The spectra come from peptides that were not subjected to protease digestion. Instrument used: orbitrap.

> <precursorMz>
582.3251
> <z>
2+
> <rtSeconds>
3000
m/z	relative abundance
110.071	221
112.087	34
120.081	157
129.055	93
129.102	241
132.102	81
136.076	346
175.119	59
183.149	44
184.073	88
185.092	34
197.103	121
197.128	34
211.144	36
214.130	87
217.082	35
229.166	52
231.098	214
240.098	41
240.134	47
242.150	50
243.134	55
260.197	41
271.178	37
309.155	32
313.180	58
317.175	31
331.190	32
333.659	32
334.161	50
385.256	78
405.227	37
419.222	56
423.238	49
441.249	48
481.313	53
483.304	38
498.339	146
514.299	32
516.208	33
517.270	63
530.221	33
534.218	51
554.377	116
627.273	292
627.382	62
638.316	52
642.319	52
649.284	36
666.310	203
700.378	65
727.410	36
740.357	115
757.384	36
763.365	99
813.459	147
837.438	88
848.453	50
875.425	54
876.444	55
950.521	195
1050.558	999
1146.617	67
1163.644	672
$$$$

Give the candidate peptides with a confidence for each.
GRHWEPLRL (near certain)

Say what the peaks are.
* 110.071 = immonium H
* 112.087 = immonium R-NH3
* 132.102 = y1
* 197.103 = b2-NH3
* 214.130 = b2
* 271.178 = y2-NH3
* 333.659 = b5^2
* 334.161 = b3-NH3
* 481.313 = y4-NH3
* 498.339 = y4
* 627.382 = y5
* 638.316 = a5
* 649.284 = b5-NH3
* 666.310 = b5
* 763.365 = b6
* 813.459 = y6
* 848.453 = a7
* 876.444 = b7
* 950.521 = y7
* 1163.644 = precursor

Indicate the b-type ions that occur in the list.
b2, b5, b6 and b7.